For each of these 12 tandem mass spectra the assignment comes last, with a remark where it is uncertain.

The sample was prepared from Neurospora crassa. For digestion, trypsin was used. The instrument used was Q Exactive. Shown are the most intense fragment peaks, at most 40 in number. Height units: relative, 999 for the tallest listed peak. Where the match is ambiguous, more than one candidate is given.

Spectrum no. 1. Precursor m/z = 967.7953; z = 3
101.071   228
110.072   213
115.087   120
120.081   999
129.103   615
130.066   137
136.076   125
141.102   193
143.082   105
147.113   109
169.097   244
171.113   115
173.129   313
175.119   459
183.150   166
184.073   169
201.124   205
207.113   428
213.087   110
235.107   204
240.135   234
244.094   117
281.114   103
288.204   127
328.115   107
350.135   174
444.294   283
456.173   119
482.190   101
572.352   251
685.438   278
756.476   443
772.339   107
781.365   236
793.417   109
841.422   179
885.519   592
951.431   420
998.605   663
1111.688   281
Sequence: SFDFQRST(+79.97)PGPDDQMIIEAIQGVLR selected as M+1
Estimated probability: 70%
Other contenders: SFDFQRS(+79.97)TPGPDDQMIIEAIQGVLR selected as M+1, probability 30%
The doubt is over which residue is modified.
Peak identities, assuming the first: 101.07 (immonium Q) | 120.08 (immonium F) | 175.12 (y1) | 207.11 (a2) | 213.09 (int. PD) | 235.11 (b2) | 244.09 (int. DQ) | 288.20 (y2) | 328.12 (int. PDD) | 350.14 (b3) | 444.29 (y4) | 456.17 (int. PDDQ) | 482.19 (int. PGPDD) | 572.35 (y5) | 685.44 (y6) | 756.48 (y7) | 781.37 (b6) | 885.52 (y8) | 951.43 (b8-H3PO4) | 998.61 (y9) | 1111.69 (y10)

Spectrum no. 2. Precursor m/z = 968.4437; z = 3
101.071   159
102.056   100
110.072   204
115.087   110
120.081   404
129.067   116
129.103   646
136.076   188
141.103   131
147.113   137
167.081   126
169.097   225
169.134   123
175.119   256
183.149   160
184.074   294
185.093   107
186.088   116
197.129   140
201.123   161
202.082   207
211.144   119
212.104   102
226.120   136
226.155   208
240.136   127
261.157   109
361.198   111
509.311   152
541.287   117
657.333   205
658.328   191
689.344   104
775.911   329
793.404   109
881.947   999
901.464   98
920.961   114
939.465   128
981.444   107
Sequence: AGGSDELS(+79.97)NIDPDENLLYGVYGGRGPR selected as M+2
Estimated probability: 50%
Other contenders: AGGS(+79.97)DELSNIDPDENLLYGVYGGRGPR selected as M+2, probability 40%
The doubt is over which residue is modified.
Peak identities, assuming the first: 101.07 (a2) | 102.06 (immonium E) | 129.07 (b2) | 136.08 (immonium Y) | 175.12 (y1) | 184.07 (int. GGS-H2O) | 186.09 (b3) | 202.08 (int. GGS) | 541.29 (y10^2) | 775.91 (y14^2) | 881.95 (y16^2) | 901.46 (y9-NH3) | 939.47 (y17^2)

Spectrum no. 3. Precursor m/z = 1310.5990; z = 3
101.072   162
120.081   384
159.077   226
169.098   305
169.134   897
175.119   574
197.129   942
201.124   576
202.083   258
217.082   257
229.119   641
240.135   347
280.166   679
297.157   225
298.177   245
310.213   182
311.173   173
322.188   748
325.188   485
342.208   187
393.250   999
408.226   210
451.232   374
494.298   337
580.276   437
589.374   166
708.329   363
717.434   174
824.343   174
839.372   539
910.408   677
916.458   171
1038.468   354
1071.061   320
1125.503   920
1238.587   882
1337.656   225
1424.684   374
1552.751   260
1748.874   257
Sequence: SATDTSNFDSEFTSVTPVLT(+79.97)PVQSVLSQAMQEEFR selected as M+1
Estimated probability: 95%
Other contenders: none
Peak identities: 101.07 (immonium Q) | 120.08 (immonium F) | 159.08 (b2) | 169.13 (int. PV-CO) | 175.12 (y1) | 197.13 (int. PV) | 201.12 (int. VT) | 202.08 (int. SN) | 217.08 (int. TD) | 280.17 (int. VTP-H2O) | 298.18 (int. VTP) | 310.21 (int. PVL) | 322.19 (y2) | 325.19 (int. PVQ) | 451.23 (y3) | 580.28 (y4) | 708.33 (y5) | 824.34 (b8) | 839.37 (y6) | 910.41 (y7) | 916.46 (y16-H3PO4^2) | 1038.47 (y8) | 1071.06 (y19-H3PO4^2) | 1125.50 (y9) | 1238.59 (y10) | 1337.66 (y11) | 1424.68 (y12) | 1552.75 (y13) | 1748.87 (y15)

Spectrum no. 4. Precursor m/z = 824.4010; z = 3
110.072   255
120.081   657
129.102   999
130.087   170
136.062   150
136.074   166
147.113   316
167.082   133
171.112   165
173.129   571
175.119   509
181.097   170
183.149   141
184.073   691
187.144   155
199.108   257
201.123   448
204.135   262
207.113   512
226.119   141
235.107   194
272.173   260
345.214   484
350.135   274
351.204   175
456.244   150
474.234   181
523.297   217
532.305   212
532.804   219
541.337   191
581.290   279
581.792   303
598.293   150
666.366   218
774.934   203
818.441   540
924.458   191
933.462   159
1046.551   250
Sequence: SLLARAS(+79.97)SDDNTILDPTFQPTK selected as M+1
Estimated probability: 35%
Other contenders: SLLARASS(+79.97)DDNTILDPTFQPTK selected as M+1, probability 35%; SLLARASSDDNT(+79.97)ILDPTFQPTK selected as M+1, probability 20%
The doubt is over which residue is modified.
Peak identities, assuming the first: 120.08 (immonium F) | 129.10 (y1-H2O) | 130.09 (y1-NH3) | 147.11 (y1) | 173.13 (a2) | 201.12 (b2) | 345.21 (y3) | 456.24 (y4-NH3) | 474.23 (int. PTFQ) | 818.44 (y7) | 933.46 (y8) | 1046.55 (y9)

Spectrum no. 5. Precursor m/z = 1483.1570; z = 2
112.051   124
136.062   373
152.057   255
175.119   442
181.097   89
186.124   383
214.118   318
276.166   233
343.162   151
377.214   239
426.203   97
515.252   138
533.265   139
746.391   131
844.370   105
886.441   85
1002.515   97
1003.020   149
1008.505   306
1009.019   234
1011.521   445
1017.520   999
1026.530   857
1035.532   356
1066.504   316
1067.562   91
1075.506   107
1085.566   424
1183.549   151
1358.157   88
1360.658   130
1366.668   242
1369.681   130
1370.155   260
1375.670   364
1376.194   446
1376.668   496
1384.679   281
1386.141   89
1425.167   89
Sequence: NVETASDPTIVQQGSSS(+79.97)PELGRSS(+79.97)TTR selected as M+1
Estimated probability: 30%
Other contenders: NVETASDPTIVQQGSSS(+79.97)PELGRS(+79.97)STTR selected as M+1, probability 20%; NVETAS(+79.97)DPTIVQQGSSSPELGRSS(+79.97)TTR selected as M+1, probability 20%; NVETAS(+79.97)DPTIVQQGSSSPELGRS(+79.97)STTR selected as M+1, probability 10%; none of these, probability 20%
The doubt is over which residue is modified.
Peak identities, assuming the first: 175.12 (y1) | 186.12 (a2) | 214.12 (b2) | 276.17 (y2) | 343.16 (b3) | 377.21 (y3) | 426.20 (b4-H2O) | 515.25 (b5) | 533.27 (y5-H3PO4) | 746.39 (y7-H3PO4) | 844.37 (y7) | 1075.51 (y20-H3PO4^2) | 1085.57 (y10-H3PO4) | 1183.55 (y10) | 1366.67 (b13-NH3)

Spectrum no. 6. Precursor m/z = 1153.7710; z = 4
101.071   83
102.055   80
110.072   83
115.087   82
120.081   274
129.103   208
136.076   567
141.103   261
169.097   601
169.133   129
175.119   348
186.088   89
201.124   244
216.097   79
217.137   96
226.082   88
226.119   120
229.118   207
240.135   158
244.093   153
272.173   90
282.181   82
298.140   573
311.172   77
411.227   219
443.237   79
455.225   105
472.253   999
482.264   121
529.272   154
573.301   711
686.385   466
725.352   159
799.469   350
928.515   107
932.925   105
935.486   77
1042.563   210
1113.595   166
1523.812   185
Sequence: LMSQS(+79.97)VPHDRDWDSDLIFDNEEDYVPAELANELLTPAER selected as M+2
Estimated probability: 30%
Other contenders: LMS(+79.97)QSVPHDRDWDSDLIFDNEEDYVPAELANELLTPAER selected as M+2, probability 25%; LMSQSVPHDRDWDS(+79.97)DLIFDNEEDYVPAELANELLTPAER selected as M+2, probability 20%; LMSQSVPHDRDWDS(+79.97)DLIFDN(+0.98)EEDYVPAELANELLTPAER selected as M+1, probability 15%
Peak identities, assuming the first: 101.07 (immonium Q) | 102.06 (immonium E) | 110.07 (immonium H) | 120.08 (immonium F) | 136.08 (immonium Y) | 141.10 (int. PA-CO) | 169.10 (int. PA) | 175.12 (y1) | 186.09 (int. AN) | 201.12 (int. DL-CO) | 216.10 (int. SQ) | 217.14 (a2) | 226.08 (int. NE-H2O) | 229.12 (int. DL) | 244.09 (int. NE) | 298.14 (int. PAE) | 411.23 (int. PAEL) | 455.23 (y4-NH3) | 472.25 (y4) | 482.26 (int. PAELA) | 573.30 (y5) | 686.39 (y6) | 799.47 (y7) | 928.52 (y8) | 932.93 (b16-H3PO4^2) | 1042.56 (y9) | 1113.60 (y10) | 1523.81 (y14)

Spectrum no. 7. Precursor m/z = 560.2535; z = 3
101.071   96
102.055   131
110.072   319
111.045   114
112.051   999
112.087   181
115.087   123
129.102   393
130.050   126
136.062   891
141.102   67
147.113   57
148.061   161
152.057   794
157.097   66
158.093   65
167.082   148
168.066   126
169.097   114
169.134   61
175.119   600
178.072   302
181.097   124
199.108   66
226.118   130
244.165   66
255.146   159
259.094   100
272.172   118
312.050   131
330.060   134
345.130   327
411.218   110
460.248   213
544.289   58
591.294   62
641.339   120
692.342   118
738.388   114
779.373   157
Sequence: RKS(+79.97)MNTTSTMTSPR selected as M+1
Estimated probability: 35%
Other contenders: RKSMNT(+79.97)TSTMTSPR selected as M+1, probability 30%; RKSMNTT(+79.97)STMTSPR selected as M+1, probability 20%
The doubt is over which residue is modified.
Peak identities, assuming the first: 112.09 (immonium R-NH3) | 158.09 (y1-NH3) | 175.12 (y1) | 255.15 (y2-NH3) | 272.17 (y2) | 460.25 (y4) | 591.29 (y5) | 692.34 (y6) | 779.37 (y7)

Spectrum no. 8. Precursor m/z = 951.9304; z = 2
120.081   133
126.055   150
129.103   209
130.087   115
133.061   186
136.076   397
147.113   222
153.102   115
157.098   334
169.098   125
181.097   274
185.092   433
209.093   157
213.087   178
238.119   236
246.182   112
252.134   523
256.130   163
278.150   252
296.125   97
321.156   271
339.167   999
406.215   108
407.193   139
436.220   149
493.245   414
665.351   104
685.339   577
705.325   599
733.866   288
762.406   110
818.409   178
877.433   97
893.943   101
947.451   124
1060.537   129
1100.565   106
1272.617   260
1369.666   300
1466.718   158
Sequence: PGTS(+79.97)GPDKEGGANGKAHSR
Estimated probability: 15%
Other contenders: QGYIGWLNGT(+79.97)DGDLNAK selected as M+1, probability 10%; none of these, probability 75%
Different peptides fit this precursor.
Peak identities, assuming the first: 238.12 (b3-H2O) | 256.13 (b3)

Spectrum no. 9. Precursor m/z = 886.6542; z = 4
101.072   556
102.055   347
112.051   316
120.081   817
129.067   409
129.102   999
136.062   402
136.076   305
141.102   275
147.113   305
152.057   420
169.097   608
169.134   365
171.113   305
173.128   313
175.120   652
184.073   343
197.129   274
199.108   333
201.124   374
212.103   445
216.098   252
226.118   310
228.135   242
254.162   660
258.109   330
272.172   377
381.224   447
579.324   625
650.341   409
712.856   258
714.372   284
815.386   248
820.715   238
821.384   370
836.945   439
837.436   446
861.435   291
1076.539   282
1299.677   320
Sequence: AS(+79.97)PNLGIGSVTGDGAQDQDAAALNNGTAAMDPTPHK selected as M+1
Estimated probability: 30%
Other contenders: ASPNLGIGS(+79.97)VTGDGAQDQDAAALNNGTAAMDPTPHK selected as M+1, probability 15%; ASPNLGIGSVT(+79.97)GDGAQDQDAAALNNGTAAMDPTPHK selected as M+1, probability 10%; none of these, probability 45%
The doubt is over which residue is modified.
Peak identities, assuming the first: 101.07 (immonium Q) | 129.10 (y1-H2O) | 147.11 (y1) | 381.22 (y3) | 579.32 (y5)

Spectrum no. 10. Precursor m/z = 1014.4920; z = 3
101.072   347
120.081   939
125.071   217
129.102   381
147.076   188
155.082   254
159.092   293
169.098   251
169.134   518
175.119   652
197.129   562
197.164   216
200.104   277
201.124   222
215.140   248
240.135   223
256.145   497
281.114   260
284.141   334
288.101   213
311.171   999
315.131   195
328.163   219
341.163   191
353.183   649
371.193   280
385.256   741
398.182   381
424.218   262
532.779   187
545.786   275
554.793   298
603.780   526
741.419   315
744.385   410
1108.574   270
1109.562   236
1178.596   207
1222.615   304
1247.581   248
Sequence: EIQAQEGISGLPVNPWGGPPTSGNST(+79.97)PLR selected as M+2
Estimated probability: 35%
Other contenders: EIQAQEGISGLPVNPWGGPPTSGNS(+79.97)TPLR selected as M+2, probability 10%; EIQAQEGISGLPVNPWGGPPTS(+79.97)GNSTPLR selected as M+2, probability 5%; none of these, probability 50%
The doubt is over which residue is modified.
Peak identities, assuming the first: 101.07 (immonium Q) | 159.09 (immonium W) | 175.12 (y1) | 215.14 (a2) | 311.17 (int. PVN) | 315.13 (int. QEG) | 328.16 (int. QAQ) | 341.16 (int. PWG) | 353.18 (b3-H2O) | 371.19 (b3) | 385.26 (y3) | 398.18 (int. NPW) | 424.22 (b4-H2O) | 554.79 (y11-H3PO4^2) | 603.78 (y11^2) | 1108.57 (b11-H2O) | 1109.56 (b11-NH3) | 1222.62 (y13-H3PO4)

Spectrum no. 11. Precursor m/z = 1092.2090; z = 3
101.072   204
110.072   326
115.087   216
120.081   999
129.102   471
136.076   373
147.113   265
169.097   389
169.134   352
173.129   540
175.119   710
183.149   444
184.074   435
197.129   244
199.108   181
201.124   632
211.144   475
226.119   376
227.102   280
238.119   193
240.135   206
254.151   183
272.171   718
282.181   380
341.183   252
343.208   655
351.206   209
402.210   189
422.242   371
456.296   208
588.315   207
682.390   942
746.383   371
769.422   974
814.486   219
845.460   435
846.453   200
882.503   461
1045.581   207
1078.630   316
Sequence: SIASISVRPETPASEMISDSASIVSASVS(+79.97)ASR selected as M+2
Estimated probability: 60%
Other contenders: SIASISVRPETPASEMISDSASIVSASVSAS(+79.97)R selected as M+2, probability 20%; SIASISVRPETPASEMISDSASIVSAS(+79.97)VSASR selected as M+2, probability 5%
The doubt is over which residue is modified.
Peak identities, assuming the first: 173.13 (a2) | 175.12 (y1) | 201.12 (b2) | 254.15 (b3-H2O) | 341.18 (b4-H2O) | 402.21 (y4-H3PO4) | 588.32 (y6-H3PO4) | 746.38 (y8-H3PO4) | 814.49 (b8) | 845.46 (y9-H3PO4) | 1045.58 (y11-H3PO4)
Looks chimeric with: LSAPLAFAGLPLT(+79.97)AEDSSDTASPVLSPEIAPR (3+, m/z 1091.88): 272.17 (y2) | 343.21 (y3) | 456.30 (y4) | 682.39 (y6) | 769.42 (y7) | 882.50 (y8) | 1078.63 (y10)

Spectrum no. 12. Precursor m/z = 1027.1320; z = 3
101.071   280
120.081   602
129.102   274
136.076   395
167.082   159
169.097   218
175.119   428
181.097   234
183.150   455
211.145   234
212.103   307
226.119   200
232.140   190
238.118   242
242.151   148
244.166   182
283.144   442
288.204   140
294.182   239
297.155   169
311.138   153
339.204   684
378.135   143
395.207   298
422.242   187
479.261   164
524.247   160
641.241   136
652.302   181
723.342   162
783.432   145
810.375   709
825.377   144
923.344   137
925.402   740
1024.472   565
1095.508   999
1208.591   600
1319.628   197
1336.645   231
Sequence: QNS(+79.97)TATKEPSVAGT(+79.97)PLQIAVDSAQEYGR selected as M+1
Estimated probability: 30%
Other contenders: QNST(+79.97)ATKEPSVAGT(+79.97)PLQIAVDSAQEYGR selected as M+1, probability 15%; QNSTAT(+79.97)KEPSVAGT(+79.97)PLQIAVDSAQEYGR selected as M+1, probability 10%; QNS(+79.97)TATKEPS(+79.97)VAGTPLQIAVDSAQEYGR selected as M+1, probability 10%; none of these, probability 35%
The doubt is over which residue is modified.
Peak identities, assuming the first: 101.07 (a1) | 136.08 (immonium Y) | 175.12 (y1) | 183.15 (int. PL-CO) | 211.15 (int. PL) | 232.14 (y2) | 242.15 (int. LQ) | 339.20 (int. PLQ) | 395.21 (y3) | 524.25 (y4) | 652.30 (y5) | 723.34 (y6) | 810.38 (y7) | 923.34 (b8-NH3) | 925.40 (y8) | 1024.47 (y9) | 1095.51 (y10) | 1208.59 (y11) | 1319.63 (y12-NH3) | 1336.65 (y12)